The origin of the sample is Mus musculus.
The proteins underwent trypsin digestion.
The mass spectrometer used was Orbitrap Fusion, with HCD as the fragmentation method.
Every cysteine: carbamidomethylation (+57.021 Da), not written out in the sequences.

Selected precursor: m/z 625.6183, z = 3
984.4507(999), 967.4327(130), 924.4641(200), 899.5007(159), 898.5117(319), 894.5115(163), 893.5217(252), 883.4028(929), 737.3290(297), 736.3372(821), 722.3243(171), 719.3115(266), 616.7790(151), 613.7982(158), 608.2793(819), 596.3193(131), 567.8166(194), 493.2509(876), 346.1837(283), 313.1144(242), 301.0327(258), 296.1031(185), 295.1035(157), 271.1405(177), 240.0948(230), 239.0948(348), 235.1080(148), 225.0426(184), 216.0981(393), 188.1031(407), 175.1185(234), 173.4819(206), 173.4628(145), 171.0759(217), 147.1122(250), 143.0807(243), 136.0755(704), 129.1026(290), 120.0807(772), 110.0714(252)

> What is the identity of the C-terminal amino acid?
Arginine (R).

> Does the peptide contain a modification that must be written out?
Yes, namely a diglycine remnant of ubiquitin on K7.

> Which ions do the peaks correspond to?
984.45 y8
883.40 y7
493.25 y4
736.34 y6
608.28 y5
120.08 imm. F
188.10 a2
216.10 b2
346.18 y3
719.31 y6-17
313.11 b3-18
175.12 y1
613.80 y9^2+
967.43 y8-17

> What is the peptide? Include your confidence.
NTDFGNK(+114.04)TFQDFGNR [99%]

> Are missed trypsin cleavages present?
No missed cleavages.

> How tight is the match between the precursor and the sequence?
The calculated m/z is 625.6187, so the error is -0.7 ppm.